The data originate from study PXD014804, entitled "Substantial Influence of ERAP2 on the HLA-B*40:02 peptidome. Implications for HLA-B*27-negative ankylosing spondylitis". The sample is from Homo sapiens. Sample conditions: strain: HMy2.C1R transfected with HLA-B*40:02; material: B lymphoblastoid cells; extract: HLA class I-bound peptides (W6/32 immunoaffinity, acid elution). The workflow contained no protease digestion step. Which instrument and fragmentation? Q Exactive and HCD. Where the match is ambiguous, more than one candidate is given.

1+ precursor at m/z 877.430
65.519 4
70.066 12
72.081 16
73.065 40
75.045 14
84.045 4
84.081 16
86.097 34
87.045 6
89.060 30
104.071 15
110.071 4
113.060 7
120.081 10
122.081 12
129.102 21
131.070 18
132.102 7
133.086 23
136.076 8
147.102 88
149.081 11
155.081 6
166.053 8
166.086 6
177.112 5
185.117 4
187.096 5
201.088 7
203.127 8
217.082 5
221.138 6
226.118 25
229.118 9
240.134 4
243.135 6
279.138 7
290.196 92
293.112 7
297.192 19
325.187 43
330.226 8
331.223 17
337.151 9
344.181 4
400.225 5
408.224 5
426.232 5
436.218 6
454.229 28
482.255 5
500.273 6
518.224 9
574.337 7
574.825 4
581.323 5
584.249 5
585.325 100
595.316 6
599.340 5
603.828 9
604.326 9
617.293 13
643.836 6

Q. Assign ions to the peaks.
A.
70.066  imm P
72.081  imm V
84.045  imm E-H2O
86.097  imm L/I
132.102  y1+
136.076  imm Y
226.118  int. PGA
243.135  y2-H2O+
293.112  b2+
325.187  int. PGAV
454.229  int. PGAVE
518.224  b5+
585.325  y6+
617.293  b6+

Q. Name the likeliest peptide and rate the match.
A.
1) YEPGAVEL [98%]

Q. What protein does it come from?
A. Trimeric intracellular cation channel type A (TMEM38A, Q9H6F2), residues 39 to 46.

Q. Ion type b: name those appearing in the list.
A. b2, b5 and b6.